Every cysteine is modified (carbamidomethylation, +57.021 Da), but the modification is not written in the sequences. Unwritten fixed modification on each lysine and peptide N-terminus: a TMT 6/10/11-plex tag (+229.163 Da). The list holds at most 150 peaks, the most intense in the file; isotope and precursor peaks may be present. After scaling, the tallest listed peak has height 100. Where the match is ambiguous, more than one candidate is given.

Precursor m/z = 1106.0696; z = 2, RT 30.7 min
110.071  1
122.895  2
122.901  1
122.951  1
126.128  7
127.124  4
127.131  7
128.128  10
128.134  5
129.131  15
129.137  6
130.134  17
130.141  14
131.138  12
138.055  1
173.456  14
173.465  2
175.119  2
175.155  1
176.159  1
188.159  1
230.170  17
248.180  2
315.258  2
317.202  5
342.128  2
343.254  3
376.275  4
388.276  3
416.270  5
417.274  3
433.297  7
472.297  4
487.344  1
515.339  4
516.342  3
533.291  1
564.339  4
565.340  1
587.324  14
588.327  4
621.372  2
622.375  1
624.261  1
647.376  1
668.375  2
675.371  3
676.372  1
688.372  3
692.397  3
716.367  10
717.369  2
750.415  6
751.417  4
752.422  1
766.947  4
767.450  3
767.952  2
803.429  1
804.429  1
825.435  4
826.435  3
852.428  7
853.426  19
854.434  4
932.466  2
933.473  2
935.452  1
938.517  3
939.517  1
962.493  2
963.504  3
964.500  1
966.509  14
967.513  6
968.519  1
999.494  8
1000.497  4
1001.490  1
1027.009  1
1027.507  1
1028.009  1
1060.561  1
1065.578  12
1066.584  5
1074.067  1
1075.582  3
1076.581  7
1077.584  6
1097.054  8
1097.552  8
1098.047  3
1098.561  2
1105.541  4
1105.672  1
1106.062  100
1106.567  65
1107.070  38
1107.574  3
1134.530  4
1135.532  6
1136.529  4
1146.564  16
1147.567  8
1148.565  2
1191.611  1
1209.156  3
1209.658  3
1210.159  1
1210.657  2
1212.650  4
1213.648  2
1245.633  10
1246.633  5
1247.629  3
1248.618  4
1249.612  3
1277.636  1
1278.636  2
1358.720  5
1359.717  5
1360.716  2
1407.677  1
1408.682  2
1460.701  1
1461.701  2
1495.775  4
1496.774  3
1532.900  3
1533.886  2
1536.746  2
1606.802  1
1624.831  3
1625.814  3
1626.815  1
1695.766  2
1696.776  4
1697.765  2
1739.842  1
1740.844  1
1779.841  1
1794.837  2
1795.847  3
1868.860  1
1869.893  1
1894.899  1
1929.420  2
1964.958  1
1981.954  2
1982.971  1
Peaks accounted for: 376.275 y1 +K, 433.297 y2 +G, 564.339 y3 +M, 692.397 y4 +Q, 852.428 y5 +C, 999.494 y6 +F, 1146.564 y7 +F, 1245.633 y8 +V, 1358.720 y9 +L, 1495.775 y10 +H, 1624.831 y11 +E, 1739.842 y12 +D, 343.254 b1 +L, 472.297 b2 +E, 587.324 b3 +D, 716.367 b4 +E, 853.426 b5 +H, 966.509 b6 +L, 1065.578 b7 +V, 533.291 b7++, 1212.650 b8 +F, 1359.717 b9 +F, 416.270 y2-NH3, 675.371 y4-NH3, 1606.802 y11-H2O, 315.258 a1, 688.372 a4, 825.435 a5, 938.517 a6, 110.071 Imm-H, 230.170 tag ion, 126.128 reporter, 127.124 reporter, 127.131 reporter, 128.128 reporter, 128.134 reporter, 129.131 reporter, 129.137 reporter, 130.134 reporter, 130.141 reporter, 131.138 reporter, 417.274 y2-NH3 iso1, 565.340 y3 iso1, 588.327 b3 iso1, 676.372 y4-NH3 iso1, 717.369 b4 iso1, 826.435 a5 iso1, 854.434 b5 iso1, 939.517 a6 iso1, 967.513 b6 iso1, 968.519 b6 iso2, 1000.497 y6 iso1, 1066.584 b7 iso1, 1147.567 y7 iso1, 1148.565 y7 iso2, 1213.648 b8 iso1, 1246.633 y8 iso1, 1247.629 y8 iso2, 1360.716 b9 iso1, 1496.774 y10 iso1, 1740.844 y12 iso1
Peptide candidates:
1. LEDEHLVFFCQMGK: very strong, 99%
Modified residues: only the fixed ones
Error: -1.1 ppm
Intensity explained: 46%
Backbone bonds with an ion: 13 of 13
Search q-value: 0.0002
Residues the ladder does not order: none
Probably co-isolated: SVVCQESDLPDELLYGR [z=2] - 175.119 y1, 515.339 b3, 621.372 y5, 750.415 y6, 803.429 b5, 932.466 b6, 962.493 y8, 1075.582 y9, 1134.530 b8, 1277.636 y11

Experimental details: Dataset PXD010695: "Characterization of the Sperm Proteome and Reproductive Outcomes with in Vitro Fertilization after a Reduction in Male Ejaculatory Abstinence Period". Derived from Homo sapiens. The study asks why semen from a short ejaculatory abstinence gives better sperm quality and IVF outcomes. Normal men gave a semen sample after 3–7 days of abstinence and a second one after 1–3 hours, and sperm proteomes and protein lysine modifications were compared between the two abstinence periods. The sample: material: sperm from semen; clinical group: normal. Protein cleavage by trypsin. Which instrument and fragmentation? Orbitrap Fusion and HCD.